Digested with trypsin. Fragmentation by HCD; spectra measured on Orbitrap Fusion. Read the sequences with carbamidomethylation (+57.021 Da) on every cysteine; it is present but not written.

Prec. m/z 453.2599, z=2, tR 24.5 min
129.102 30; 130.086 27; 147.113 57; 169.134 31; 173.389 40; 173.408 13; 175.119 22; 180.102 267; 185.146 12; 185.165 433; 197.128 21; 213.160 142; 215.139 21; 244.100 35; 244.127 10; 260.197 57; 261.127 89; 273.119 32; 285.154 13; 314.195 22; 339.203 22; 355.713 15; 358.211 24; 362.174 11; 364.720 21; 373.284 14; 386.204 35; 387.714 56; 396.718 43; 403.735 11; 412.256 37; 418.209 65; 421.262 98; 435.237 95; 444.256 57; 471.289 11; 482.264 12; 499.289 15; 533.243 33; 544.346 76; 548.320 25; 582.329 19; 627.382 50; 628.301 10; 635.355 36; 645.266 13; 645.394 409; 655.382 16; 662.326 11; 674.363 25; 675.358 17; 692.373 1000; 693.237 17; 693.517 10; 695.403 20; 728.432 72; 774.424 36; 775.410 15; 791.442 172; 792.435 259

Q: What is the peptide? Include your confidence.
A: LM[Oxidation]TGNILK (99%)

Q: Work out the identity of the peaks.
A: {"y(1)-H2O": 129.102, "y(1)-NH3": 130.086, "y(1)": 147.113, "b(2)-CH4SO": 197.128, "y(2)": 260.197, "b(2)": 261.127, "int TGN": 273.119, "int GNI": 285.154, "y(6)-H2O²⁺": 314.195, "b(3)": 362.174, "y(7)-CH4SO²⁺": 364.720, "y(3)": 373.284, "int TGNI": 386.204, "y(7)-H2O²⁺": 387.714, "y(7)²⁺": 396.718, "precursor-CH4SO²⁺": 421.262, "precursor-H2O²⁺": 444.256, "b(5)": 533.243, "y(5)": 544.346, "b(6)-CH4SO": 582.329, "y(6)-H2O": 627.382, "y(6)": 645.394, "y(7)-CH4SO": 728.432, "y(7)-H2O": 774.424, "y(7)-NH3": 775.410, "y(7)": 792.435}
Likely co-fragmented peptide: IVGSIPYR, 2+, precursor 452.77. Ions: y(1) 175.119, b(2) 213.160, y(3) 435.237, y(4) 548.320, y(5) 635.355, y(6) 692.373, y(7) 791.442